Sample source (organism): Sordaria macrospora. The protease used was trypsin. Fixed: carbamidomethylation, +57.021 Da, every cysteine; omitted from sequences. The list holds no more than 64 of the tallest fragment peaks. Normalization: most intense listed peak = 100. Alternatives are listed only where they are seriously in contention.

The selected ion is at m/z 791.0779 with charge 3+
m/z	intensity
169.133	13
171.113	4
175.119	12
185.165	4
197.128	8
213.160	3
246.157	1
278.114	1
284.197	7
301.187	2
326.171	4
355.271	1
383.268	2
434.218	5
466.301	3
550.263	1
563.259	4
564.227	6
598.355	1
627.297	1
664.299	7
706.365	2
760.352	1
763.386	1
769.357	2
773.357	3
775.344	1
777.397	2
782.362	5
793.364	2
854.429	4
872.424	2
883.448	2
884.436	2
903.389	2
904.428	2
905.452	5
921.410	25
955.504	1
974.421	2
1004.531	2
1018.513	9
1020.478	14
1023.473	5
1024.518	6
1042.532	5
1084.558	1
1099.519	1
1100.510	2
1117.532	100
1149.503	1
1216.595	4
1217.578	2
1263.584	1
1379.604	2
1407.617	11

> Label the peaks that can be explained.
y1 (175.119), y2 (246.157), y4 (434.218), y5 (563.259), y8 (921.410), y9 (1020.478), y10 (1117.532), y11 (1216.595), b2 (171.113), b3 (284.197), b4 (383.268), b6 (598.355), b9 (955.504), b10 (1042.532), y7-NH3 (775.344), y8-H2O (903.389), y10-H2O (1099.519), y10-NH3 (1100.510), y10-H2O++ (550.263), a4 (355.271), VP-CO internal (169.133), VL-CO internal (185.165), VP internal (197.128), VL internal (213.160), PVE internal (326.171)

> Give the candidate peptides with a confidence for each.
* AVLVQSLEDSLVPVEQTEGMAR (prob. 99%)

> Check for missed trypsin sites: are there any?
No site was missed.

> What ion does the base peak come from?
m/z: 1117.532 | Ion: y10 | Description: the last 10 residues (PVEQTEGMAR), charge 1+

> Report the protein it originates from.
Kynurenine formamidase (SMACR_06785, A0A8S8ZPL0), residues 344 to 365.

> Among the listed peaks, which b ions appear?
b2, b3, b4, b6, b9 and b10.